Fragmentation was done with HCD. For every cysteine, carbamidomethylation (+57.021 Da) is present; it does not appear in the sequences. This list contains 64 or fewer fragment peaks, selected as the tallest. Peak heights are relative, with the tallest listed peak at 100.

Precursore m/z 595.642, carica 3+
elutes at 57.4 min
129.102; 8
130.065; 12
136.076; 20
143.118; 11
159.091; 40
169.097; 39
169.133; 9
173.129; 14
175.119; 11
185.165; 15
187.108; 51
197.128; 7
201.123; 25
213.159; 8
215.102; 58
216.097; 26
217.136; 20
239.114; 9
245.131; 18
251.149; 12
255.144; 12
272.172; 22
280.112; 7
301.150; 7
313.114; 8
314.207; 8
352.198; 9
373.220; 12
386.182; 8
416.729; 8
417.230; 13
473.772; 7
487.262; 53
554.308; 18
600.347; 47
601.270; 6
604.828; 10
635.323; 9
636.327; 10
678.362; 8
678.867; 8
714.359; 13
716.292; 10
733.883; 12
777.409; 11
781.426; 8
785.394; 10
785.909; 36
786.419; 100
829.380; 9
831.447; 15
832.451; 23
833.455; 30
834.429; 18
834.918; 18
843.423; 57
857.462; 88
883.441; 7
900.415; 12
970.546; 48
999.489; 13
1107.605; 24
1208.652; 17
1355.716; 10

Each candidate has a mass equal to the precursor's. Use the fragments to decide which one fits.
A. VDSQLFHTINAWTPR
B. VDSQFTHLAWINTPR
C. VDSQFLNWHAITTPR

B - VDSQFTHLAWINTPR. Ion types: b and y; matched: 9 for A, 18 for B and 10 for C.

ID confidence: 0.99
Ions assigned:
| m/z | ion |
|---|---|
| 786.419 | y6+ |
| 857.462 | y7+ |
| 215.102 | b2+ |
| 843.423 | y14++ |
| 487.262 | y4+ |
| 187.108 | a2+ |
| 970.546 | y8+ |
| 600.347 | y5+ |
| 159.091 | immonium W |
| 785.909 | y13++ |
| 216.097 | SQ internal |
| 1107.605 | y9+ |
| 272.172 | y2+ |
| 554.308 | y9++ |
| 1208.652 | y10+ |
| 999.489 | b9+ |
| 373.220 | y3+ |
| 733.883 | y12-NH3++ |
| 251.149 | HL internal |
| 255.144 | y2-NH3+ |
| 175.119 | y1+ |
| 1355.716 | y11+ |
| 604.828 | y10++ |
| 239.114 | TH internal |
| 352.198 | THL internal |
| 678.867 | y11++ M+1 |
| 678.362 | y11++ |
| 386.182 | FTH internal |